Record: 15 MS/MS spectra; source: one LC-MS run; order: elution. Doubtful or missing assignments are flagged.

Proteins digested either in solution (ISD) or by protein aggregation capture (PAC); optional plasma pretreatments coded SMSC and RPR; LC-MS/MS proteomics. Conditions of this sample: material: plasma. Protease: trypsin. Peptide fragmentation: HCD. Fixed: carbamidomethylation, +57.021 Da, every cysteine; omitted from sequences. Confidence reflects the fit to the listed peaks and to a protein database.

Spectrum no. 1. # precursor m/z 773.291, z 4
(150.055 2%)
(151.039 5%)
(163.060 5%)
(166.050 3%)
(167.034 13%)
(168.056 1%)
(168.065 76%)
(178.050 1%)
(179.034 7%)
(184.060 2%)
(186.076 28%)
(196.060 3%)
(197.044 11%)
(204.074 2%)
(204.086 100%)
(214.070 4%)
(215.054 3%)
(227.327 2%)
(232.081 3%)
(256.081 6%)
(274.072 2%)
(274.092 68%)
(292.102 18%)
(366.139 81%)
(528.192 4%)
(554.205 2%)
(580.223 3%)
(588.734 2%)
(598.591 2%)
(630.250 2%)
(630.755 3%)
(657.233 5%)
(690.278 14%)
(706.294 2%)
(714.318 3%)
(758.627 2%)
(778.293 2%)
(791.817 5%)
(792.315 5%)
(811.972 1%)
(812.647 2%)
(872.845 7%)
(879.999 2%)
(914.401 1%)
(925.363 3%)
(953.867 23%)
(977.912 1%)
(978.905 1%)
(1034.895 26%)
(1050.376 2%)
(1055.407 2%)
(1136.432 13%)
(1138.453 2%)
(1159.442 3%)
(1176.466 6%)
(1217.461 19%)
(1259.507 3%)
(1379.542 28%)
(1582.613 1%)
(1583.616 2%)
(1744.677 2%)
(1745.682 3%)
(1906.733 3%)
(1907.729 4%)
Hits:
* HN[+1913.6770]FSHCCSK 90%
Fragment annotation:
- oxonium HexNAc, 204.086
- oxonium HexHexNAc, 366.139
- oxonium HexNAc-2H2O, 168.065
- oxonium NeuAc-H2O, 274.092
- oxonium HexNAc-H2O, 186.076
- Y1, 1379.542
- Y5^2, 1034.895
- Y4^2, 953.867
- oxonium NeuAc, 292.102
- Y1^2, 690.278
- Y3^2, 872.845
- Y0, 1176.466
- oxonium HexHexNAcNeuAc, 657.233
- Y2^2 M+1, 792.315
- Y2^2, 791.817
- Y4 M+1, 1907.729
- oxonium Hex2HexNAc, 528.192
- Y4, 1906.733
- y7, 925.363
- Y3 M+1, 1745.682
- Y2 M+1, 1583.616
- Y0^2, 588.734
- Y3, 1744.677
- y4, 554.205
- y6, 778.293
- Y2, 1582.613

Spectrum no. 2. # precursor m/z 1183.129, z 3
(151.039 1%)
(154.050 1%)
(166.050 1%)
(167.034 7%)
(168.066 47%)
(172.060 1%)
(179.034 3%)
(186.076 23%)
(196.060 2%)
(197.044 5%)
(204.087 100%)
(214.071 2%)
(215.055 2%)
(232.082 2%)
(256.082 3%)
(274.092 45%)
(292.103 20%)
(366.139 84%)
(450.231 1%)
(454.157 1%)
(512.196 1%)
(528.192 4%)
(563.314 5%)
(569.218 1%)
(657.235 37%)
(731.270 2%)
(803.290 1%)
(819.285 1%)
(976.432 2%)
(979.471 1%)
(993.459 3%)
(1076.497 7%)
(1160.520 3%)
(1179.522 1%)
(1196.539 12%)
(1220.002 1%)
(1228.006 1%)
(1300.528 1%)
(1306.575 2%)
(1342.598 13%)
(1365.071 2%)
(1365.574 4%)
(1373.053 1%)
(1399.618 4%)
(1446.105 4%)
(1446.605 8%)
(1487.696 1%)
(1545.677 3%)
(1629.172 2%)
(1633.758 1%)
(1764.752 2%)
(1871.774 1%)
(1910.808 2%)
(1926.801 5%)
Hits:
* N[+2553.9097]NSDISSTR 90%
Fragment annotation:
- oxonium HexNAc, 204.087
- oxonium HexHexNAc, 366.139
- oxonium HexNAc-2H2O, 168.066
- oxonium NeuAc-H2O, 274.092
- oxonium HexHexNAcNeuAc, 657.235
- oxonium HexNAc-H2O, 186.076
- oxonium NeuAc, 292.103
- Y1+Fuc, 1342.598
- Y1, 1196.539
- y5, 563.314
- Y2, 1399.618
- oxonium Hex2HexNAc, 528.192
- Y2+Fuc, 1545.677
- Y0, 993.459
- y4, 450.231
- oxonium HexHexNAcFuc, 512.196

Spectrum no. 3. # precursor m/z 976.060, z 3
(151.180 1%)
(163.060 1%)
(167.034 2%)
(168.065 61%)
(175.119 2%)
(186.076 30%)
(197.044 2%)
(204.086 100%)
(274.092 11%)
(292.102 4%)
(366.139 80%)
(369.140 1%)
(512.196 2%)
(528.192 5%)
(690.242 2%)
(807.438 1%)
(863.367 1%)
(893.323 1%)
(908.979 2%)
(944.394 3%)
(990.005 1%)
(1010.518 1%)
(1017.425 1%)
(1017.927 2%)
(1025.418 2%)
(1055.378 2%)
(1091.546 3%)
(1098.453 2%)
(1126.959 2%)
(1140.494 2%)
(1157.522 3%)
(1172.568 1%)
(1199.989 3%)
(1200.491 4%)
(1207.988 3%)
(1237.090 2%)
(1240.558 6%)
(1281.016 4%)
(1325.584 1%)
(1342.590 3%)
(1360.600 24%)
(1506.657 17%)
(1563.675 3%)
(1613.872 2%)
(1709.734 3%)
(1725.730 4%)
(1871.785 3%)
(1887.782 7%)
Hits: no confident match

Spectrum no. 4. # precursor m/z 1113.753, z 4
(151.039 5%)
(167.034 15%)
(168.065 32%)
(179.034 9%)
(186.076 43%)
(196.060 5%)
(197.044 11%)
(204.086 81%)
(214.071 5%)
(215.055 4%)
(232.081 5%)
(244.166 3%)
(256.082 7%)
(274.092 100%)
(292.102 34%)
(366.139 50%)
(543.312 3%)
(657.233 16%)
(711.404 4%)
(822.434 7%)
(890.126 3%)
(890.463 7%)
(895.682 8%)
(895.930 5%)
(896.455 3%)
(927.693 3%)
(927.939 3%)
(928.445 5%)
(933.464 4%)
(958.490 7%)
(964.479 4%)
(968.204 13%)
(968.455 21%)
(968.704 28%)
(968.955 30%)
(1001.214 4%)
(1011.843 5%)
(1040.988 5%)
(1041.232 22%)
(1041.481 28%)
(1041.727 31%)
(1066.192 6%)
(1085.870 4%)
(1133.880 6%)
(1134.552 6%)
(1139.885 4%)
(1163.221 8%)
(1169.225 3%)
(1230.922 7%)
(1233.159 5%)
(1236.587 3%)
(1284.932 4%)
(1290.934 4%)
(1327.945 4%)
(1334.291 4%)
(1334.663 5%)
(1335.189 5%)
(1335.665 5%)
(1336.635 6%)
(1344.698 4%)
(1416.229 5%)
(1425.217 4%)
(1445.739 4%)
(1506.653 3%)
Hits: unknown

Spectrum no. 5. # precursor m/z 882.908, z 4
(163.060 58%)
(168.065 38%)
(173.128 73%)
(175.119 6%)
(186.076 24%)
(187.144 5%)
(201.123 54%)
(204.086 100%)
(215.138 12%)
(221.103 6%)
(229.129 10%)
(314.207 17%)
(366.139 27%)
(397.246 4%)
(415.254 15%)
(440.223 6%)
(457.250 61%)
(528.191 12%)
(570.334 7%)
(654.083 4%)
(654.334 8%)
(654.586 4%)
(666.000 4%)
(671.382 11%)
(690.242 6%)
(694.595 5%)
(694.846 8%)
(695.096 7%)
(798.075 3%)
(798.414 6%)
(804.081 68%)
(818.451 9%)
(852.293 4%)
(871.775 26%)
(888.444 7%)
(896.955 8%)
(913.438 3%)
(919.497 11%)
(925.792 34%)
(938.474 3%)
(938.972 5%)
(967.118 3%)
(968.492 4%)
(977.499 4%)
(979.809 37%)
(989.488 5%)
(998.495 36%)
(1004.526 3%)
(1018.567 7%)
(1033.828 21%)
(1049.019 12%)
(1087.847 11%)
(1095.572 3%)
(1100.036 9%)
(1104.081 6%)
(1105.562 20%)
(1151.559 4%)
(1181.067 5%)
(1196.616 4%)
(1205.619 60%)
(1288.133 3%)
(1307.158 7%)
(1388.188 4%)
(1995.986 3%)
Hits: none found

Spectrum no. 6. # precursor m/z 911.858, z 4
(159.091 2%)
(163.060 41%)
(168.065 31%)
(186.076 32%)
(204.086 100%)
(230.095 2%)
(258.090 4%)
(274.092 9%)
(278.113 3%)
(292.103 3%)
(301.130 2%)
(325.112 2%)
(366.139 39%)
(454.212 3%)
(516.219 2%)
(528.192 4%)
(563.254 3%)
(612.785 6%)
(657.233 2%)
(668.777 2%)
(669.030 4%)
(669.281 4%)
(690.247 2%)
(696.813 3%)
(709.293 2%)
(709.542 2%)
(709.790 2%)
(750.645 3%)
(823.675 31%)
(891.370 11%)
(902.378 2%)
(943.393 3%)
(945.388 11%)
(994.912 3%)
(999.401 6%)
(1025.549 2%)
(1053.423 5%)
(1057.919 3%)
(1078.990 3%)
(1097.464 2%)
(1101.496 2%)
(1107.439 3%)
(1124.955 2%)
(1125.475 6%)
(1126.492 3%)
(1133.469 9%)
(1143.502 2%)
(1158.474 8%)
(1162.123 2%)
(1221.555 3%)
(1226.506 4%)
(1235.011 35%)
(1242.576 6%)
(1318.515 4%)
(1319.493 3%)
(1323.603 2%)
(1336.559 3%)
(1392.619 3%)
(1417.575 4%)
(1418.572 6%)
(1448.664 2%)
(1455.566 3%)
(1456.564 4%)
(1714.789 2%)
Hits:
* YNWSFIHCPACQCNGHSK carrying about 1378 Da of N-glycan of unsettled composition 90%
Fragment annotation:
- oxonium HexNAc, 204.086
- oxonium HexHexNAc, 366.139
- Y1^2, 1235.011
- oxonium HexNAc-H2O, 186.076
- oxonium HexNAc-2H2O, 168.065
- Y1^3, 823.675
- Y2^3, 891.370
- Y3^3, 945.388
- Y0^2, 1133.469
- y10, 1158.474
- Y4^3, 999.401
- b11-H2O, 1418.572
- Y5^3, 1053.423
- oxonium Hex2HexNAc, 528.192
- CP internal, 258.090
- Y2^4 M+2, 669.281
- y11, 1318.515
- Y2^4 M+1, 669.030
- y12 M+1, 1456.564
- Y3^2, 1417.575
- y16^2, 994.912
- y12, 1455.566
- Y2^2, 1336.559
- b2, 278.113
- imm(W), 159.091
- Y3^4 M+1, 709.542
- NW internal, 301.130
- b11-H2O^2, 709.790
- Y2^4, 668.777
- CP-CO internal, 230.095
- Y3^4, 709.293

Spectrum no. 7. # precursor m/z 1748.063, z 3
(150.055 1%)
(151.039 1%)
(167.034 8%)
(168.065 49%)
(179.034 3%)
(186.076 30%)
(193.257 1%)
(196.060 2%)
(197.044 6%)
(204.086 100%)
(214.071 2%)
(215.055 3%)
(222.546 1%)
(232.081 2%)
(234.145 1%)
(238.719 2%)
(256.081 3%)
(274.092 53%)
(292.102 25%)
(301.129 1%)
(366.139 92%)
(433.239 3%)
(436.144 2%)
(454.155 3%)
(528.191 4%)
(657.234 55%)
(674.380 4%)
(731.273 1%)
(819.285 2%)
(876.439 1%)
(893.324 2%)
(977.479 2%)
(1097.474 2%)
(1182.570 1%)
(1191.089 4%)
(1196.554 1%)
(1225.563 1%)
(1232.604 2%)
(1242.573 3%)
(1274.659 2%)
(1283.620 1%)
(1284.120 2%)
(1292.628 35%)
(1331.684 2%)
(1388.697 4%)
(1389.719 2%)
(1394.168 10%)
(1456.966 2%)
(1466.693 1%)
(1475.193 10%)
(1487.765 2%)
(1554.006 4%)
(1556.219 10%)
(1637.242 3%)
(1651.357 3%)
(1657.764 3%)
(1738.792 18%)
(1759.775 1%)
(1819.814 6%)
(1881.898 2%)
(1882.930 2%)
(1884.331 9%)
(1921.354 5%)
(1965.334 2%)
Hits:
* NN[+2861.0001]ATVHEQVGGPSLTSDLQAQSK 90%
Fragment annotation:
- oxonium HexNAc, 204.086
- oxonium HexHexNAc, 366.139
- oxonium HexHexNAcNeuAc, 657.234
- oxonium NeuAc-H2O, 274.092
- oxonium HexNAc-2H2O, 168.065
- Y1^2, 1292.628
- oxonium HexNAc-H2O, 186.076
- oxonium NeuAc, 292.102
- Y4^2, 1556.219
- Y2^2, 1394.168
- Y3^2, 1475.193
- y6, 674.380
- y14, 1388.697
- oxonium Hex2HexNAc, 528.191
- Y0^2, 1191.089
- Y5^2, 1637.242
- y4, 433.239
- y12, 1274.659
- y13, 1331.684
- y15, 1487.765
- y9, 977.479
- y8, 876.439
- y2, 234.145

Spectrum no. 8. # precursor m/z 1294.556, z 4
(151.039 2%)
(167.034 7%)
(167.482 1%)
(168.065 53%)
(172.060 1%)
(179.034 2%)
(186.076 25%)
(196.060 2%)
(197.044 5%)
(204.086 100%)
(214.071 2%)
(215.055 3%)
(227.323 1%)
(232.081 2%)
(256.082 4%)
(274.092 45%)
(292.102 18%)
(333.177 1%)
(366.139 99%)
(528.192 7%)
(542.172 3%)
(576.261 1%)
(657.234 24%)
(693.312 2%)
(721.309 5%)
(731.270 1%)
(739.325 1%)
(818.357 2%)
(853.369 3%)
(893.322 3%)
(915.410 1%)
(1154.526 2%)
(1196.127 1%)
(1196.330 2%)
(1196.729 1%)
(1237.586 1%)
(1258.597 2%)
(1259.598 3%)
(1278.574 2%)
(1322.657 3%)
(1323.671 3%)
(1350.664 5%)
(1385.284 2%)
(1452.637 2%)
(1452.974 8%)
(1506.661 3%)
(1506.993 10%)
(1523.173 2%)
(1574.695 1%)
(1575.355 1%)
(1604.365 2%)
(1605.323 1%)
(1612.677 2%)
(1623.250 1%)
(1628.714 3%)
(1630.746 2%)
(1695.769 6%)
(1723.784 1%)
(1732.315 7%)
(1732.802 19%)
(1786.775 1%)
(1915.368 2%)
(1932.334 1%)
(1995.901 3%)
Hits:
* REQFCPPPPQIPNAQN[+1913.6770]MTTTVNYQDGEK picked at isotope +1 90%
Fragment annotation:
- oxonium HexNAc, 204.086
- oxonium HexHexNAc, 366.139
- oxonium HexNAc-2H2O, 168.065
- oxonium NeuAc-H2O, 274.092
- oxonium HexNAc-H2O, 186.076
- oxonium HexHexNAcNeuAc, 657.234
- oxonium NeuAc, 292.102
- Y1^2, 1732.315
- oxonium Hex2HexNAc, 528.192
- b5, 721.309
- b11, 1350.664
- y7, 853.369
- y14, 1628.714
- Y4^2, 1995.901
- Y0^2, 1630.746
- b6, 818.357
- a5, 693.312
- y10, 1154.526
- y5, 576.261
- y3, 333.177
- b10, 1237.586
- y6, 739.325
- b7, 915.410

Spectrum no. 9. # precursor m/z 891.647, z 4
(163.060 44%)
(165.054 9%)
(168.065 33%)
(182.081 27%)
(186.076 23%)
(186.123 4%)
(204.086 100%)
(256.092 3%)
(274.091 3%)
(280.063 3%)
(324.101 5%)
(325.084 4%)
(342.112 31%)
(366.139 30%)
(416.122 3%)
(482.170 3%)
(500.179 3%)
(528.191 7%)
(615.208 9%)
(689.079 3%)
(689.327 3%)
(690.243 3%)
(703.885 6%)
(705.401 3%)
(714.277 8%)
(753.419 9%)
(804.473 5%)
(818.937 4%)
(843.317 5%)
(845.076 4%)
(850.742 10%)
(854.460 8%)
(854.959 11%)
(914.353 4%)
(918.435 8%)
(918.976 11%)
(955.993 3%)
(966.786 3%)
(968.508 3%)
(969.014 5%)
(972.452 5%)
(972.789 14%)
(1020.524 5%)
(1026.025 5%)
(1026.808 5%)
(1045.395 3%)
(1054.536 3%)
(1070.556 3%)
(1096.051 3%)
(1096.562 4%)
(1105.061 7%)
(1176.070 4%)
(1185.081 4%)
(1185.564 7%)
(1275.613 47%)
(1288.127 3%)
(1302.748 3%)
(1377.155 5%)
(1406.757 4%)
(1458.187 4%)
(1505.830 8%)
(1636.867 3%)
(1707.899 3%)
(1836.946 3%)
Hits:
* LAGKPTHVN[+1216.4229]VSVVMAEVDGTCY 90%
Fragment annotation:
- oxonium HexNAc, 204.086
- Y1^2, 1275.613
- oxonium HexNAc-2H2O, 168.065
- y2, 342.112
- oxonium HexHexNAc, 366.139
- y1, 182.081
- oxonium HexNAc-H2O, 186.076
- Y3^3 M+1, 972.789
- Y1^3, 850.742
- y5, 615.208
- Y2^3, 918.435
- y6, 714.277
- oxonium Hex2HexNAc, 528.191
- b8, 804.473
- Y3^3, 972.452
- y2-H2O, 324.101
- y7, 843.317
- Y2^2, 1377.155
- GK internal, 186.123
- y8, 914.353
- Y3^2, 1458.187
- y4, 500.179
- y9, 1045.395
- Y2^4, 689.079
- Y2^4 M+1, 689.327
- b7, 705.401
- b13, 1302.748
- y4-H2O, 482.170

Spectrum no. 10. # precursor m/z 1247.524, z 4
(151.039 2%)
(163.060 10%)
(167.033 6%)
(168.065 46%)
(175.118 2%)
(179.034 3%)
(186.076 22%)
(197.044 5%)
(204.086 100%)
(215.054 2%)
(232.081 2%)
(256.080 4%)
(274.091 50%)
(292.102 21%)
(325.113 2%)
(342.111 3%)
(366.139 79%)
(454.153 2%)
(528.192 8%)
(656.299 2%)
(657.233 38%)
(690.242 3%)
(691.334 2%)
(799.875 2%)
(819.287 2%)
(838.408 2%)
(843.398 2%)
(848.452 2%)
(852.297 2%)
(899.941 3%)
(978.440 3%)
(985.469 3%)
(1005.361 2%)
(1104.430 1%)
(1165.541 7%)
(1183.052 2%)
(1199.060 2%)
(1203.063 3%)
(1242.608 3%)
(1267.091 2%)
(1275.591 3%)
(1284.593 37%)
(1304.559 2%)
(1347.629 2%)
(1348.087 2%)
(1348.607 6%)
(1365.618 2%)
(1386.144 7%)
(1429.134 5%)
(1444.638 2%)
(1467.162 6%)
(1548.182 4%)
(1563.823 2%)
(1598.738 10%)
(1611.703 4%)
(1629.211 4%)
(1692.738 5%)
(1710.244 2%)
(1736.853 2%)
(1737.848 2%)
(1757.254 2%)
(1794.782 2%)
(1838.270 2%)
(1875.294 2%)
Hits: not identified

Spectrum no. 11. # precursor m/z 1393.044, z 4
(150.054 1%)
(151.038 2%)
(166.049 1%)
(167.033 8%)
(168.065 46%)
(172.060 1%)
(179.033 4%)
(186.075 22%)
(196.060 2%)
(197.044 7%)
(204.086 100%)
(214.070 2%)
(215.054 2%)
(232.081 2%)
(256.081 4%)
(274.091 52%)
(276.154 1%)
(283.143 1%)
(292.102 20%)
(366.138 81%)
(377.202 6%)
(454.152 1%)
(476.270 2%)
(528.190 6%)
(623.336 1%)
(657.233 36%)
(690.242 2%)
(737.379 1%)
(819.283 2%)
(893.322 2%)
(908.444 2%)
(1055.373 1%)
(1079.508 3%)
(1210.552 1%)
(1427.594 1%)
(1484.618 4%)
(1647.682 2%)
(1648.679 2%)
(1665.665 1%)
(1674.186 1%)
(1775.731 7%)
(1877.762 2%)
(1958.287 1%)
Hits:
* YFYNGTSMACETFQYGGCMGNGNNFVTEK, glycosylated (about 2222 Da of glycan, composition uncertain) 90%
Fragment annotation:
- oxonium HexNAc, 204.086
- oxonium HexHexNAc, 366.138
- oxonium NeuAc-H2O, 274.091
- oxonium HexNAc-2H2O, 168.065
- oxonium HexHexNAcNeuAc, 657.233
- oxonium HexNAc-H2O, 186.075
- oxonium NeuAc, 292.102
- y16, 1775.731
- oxonium Hex2HexNAc, 528.190
- y3, 377.202
- y14, 1484.618
- y10, 1079.508
- y15 M+1, 1648.679
- y8, 908.444
- y4, 476.270
- y15, 1647.682
- y6, 737.379
- y13, 1427.594
- Y0^2, 1674.186
- y11, 1210.552
- Y3^2, 1958.287
- y5, 623.336
- a2, 283.143
- y2, 276.154

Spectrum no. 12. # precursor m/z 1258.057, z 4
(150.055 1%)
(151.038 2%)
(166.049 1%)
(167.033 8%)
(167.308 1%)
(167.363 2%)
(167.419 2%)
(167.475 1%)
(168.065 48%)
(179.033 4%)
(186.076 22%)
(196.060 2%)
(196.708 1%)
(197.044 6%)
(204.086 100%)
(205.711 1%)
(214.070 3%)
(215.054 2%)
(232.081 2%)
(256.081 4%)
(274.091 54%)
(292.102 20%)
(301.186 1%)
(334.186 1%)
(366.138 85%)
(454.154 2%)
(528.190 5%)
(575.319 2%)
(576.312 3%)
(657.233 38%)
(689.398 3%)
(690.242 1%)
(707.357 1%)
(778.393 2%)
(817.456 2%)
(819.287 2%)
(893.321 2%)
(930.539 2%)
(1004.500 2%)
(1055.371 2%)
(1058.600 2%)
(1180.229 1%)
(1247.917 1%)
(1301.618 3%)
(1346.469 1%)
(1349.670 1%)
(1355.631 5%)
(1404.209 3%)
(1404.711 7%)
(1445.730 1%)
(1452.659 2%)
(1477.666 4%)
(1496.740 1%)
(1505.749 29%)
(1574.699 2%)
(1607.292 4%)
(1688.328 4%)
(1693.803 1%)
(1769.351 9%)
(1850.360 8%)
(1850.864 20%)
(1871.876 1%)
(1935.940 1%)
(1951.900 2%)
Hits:
* LEPVHLQLQCMSQEQLAQVAANATK carrying about 2222 Da of N-glycan of unsettled composition 90%
Fragment annotation:
- oxonium HexNAc, 204.086
- oxonium HexHexNAc, 366.138
- oxonium NeuAc-H2O, 274.091
- oxonium HexNAc-2H2O, 168.065
- oxonium HexHexNAcNeuAc, 657.233
- Y1^2, 1505.749
- oxonium HexNAc-H2O, 186.076
- Y5^2 M+1, 1850.864
- oxonium NeuAc, 292.102
- Y4^2, 1769.351
- Y5^2, 1850.360
- Y0^2 M+1, 1404.711
- oxonium Hex2HexNAc, 528.190
- Y2^2, 1607.292
- Y3^2, 1688.328
- Y0^2, 1404.209
- b6, 689.398
- b5, 576.312
- b7, 817.456
- b8, 930.539
- y6, 575.319
- b9, 1058.600
- y3-H2O, 301.186
- b11, 1349.670
- b14, 1693.803
- PVH internal, 334.186

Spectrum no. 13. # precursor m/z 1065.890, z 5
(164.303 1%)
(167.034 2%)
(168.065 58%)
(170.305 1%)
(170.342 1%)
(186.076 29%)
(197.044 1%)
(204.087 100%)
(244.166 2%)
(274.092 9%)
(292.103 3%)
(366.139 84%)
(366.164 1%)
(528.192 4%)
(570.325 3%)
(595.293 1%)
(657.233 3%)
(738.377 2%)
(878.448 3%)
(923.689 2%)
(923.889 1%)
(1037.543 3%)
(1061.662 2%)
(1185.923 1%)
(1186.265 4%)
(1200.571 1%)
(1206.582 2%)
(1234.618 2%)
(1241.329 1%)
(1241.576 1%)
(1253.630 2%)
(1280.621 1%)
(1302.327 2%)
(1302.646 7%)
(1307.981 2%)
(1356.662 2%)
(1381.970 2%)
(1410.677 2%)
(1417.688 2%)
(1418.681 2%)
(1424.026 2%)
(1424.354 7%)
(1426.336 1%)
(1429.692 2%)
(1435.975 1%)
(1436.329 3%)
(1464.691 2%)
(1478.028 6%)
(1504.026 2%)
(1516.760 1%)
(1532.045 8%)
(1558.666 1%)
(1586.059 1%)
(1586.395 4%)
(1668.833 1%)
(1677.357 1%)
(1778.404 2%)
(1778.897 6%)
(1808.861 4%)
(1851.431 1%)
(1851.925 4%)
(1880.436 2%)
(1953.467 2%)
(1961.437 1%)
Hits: unidentified

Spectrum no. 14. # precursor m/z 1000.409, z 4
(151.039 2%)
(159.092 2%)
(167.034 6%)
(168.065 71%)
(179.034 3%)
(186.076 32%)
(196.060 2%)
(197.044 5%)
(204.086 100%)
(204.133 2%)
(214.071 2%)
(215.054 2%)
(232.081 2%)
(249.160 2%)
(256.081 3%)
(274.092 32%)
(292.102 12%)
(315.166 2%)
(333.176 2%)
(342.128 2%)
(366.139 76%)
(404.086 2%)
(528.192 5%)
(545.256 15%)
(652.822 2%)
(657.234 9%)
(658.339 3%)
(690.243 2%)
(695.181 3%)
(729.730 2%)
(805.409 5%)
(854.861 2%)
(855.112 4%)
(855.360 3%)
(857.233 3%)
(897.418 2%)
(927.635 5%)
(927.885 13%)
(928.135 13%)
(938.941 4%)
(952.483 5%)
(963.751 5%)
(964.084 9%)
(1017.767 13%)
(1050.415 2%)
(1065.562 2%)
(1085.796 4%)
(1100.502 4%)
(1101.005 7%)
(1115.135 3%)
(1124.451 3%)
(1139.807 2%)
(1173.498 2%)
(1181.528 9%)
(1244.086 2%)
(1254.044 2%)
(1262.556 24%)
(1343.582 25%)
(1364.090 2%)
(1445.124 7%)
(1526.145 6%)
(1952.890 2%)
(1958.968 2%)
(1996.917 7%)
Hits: unassigned

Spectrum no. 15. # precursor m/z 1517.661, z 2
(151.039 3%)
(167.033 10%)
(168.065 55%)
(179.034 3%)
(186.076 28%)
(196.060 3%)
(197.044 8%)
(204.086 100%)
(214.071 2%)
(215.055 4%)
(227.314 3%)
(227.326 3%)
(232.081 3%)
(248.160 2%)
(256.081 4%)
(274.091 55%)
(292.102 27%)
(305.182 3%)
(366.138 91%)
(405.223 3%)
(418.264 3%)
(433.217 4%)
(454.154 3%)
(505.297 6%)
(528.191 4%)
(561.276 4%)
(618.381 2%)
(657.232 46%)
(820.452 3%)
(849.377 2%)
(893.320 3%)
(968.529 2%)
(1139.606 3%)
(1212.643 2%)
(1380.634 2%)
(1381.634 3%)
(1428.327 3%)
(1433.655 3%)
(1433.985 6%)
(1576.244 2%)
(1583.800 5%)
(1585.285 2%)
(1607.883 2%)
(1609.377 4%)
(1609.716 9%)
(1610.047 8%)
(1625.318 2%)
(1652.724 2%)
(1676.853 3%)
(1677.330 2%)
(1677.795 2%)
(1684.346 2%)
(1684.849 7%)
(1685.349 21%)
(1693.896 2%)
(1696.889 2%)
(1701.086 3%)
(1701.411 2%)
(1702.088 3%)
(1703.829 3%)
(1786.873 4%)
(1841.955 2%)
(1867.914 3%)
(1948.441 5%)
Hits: no reliable match